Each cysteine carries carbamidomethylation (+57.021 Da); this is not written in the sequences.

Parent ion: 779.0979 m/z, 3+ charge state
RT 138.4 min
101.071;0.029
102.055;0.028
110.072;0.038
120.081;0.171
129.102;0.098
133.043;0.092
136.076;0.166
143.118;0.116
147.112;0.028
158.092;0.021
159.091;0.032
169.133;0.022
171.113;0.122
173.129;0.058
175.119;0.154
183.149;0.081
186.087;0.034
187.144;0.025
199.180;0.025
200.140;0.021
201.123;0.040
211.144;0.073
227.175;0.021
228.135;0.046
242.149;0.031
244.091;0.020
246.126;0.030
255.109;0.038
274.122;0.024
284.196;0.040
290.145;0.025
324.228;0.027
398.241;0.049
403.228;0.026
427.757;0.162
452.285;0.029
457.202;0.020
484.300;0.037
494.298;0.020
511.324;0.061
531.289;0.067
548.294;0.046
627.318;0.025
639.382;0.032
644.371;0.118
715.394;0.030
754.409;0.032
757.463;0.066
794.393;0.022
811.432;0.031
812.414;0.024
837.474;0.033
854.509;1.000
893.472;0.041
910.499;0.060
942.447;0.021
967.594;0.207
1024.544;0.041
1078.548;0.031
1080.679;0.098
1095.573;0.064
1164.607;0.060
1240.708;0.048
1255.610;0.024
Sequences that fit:
- AVLNLQDGVNACILPLLQIDR: 99%
Mods: only the fixed ones
Monoisotopic mass: 2334.2730 Da
Bonds covered: 19 of 20
Measured neutral mass: 2334.272 Da
Annotated peaks:
101.071 imm. Q
133.043 imm. C(cam)
143.118 a2
158.092 y1-NH3
171.113 b2
175.119 y1
183.149 internal-LP-CO
186.087 internal-NA
199.180 internal-IL-CO
200.140 internal-LN-CO
211.144 internal-LP
227.175 internal-IL
228.135 internal-LN
242.149 internal-LQ
244.091 internal-QD
246.126 internal-CI-CO
274.122 internal-CI
284.196 b3
290.145 y2
324.228 internal-ILP
398.241 b4
403.228 y3
427.757 y7++
452.285 internal-PLLQ
484.300 y8++
494.298 b5-NH3
511.324 b5
531.289 y4
639.382 b6
644.371 y5
754.409 b7
757.463 y6
811.432 b8
854.509 y7
893.472 b9-NH3
910.499 b9
967.594 y8
1024.544 b10
1078.548 b11-NH3
1080.679 y9
1095.573 b11
1240.708 y10
1255.610 b12

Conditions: Material from Mus musculus was analysed. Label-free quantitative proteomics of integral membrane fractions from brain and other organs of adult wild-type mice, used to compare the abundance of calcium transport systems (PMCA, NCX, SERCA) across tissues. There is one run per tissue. Sample conditions: genotype: wild type; material: bladder; extract: integral membrane fraction (carbonate-extracted); time: adult. Protein digestion was performed with trypsin.